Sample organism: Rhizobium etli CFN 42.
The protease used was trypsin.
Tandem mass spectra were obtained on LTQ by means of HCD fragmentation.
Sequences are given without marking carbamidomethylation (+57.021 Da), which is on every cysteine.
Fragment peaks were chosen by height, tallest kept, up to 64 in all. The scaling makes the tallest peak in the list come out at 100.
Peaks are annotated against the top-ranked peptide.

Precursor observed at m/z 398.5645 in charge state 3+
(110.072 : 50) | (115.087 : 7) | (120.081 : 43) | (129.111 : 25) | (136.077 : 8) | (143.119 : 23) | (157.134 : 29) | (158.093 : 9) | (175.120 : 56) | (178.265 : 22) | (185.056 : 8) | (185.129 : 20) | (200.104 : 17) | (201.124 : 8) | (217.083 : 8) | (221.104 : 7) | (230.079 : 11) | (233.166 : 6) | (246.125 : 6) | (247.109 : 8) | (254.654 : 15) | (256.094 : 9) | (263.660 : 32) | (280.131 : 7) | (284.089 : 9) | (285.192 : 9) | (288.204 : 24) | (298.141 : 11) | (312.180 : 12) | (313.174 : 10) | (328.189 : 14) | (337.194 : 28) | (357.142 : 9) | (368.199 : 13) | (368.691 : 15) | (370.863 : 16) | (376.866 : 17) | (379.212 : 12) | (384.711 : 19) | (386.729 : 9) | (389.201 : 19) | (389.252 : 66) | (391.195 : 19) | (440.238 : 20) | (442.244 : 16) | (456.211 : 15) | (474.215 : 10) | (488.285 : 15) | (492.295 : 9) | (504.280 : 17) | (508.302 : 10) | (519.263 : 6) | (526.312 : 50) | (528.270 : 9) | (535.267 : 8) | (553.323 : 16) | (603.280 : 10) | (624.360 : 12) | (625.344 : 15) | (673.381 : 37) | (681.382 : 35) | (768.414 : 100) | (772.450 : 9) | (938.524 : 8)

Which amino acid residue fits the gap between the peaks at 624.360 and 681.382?
The residue matching the gap of 57.022 is glycine (G), residue mass 57.021.

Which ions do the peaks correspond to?
110.072: immonium H
157.134: a2
158.093: y1-NH3
175.120: y1
185.129: b2
200.104: AAG internal
312.180: y2
379.212: IQH internal
384.711: y7++
440.238: y3
553.323: y4
624.360: y5
681.382: y6
768.414: y7
938.524: y9

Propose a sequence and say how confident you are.
- IAAGISGAIQHR (99%)

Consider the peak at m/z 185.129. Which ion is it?
m/z 185.129 corresponds to b2, i.e. the first 2 residues (IA), charge 1+.

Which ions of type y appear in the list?
y1, y2, y3, y4, y5, y6, y7 and y9.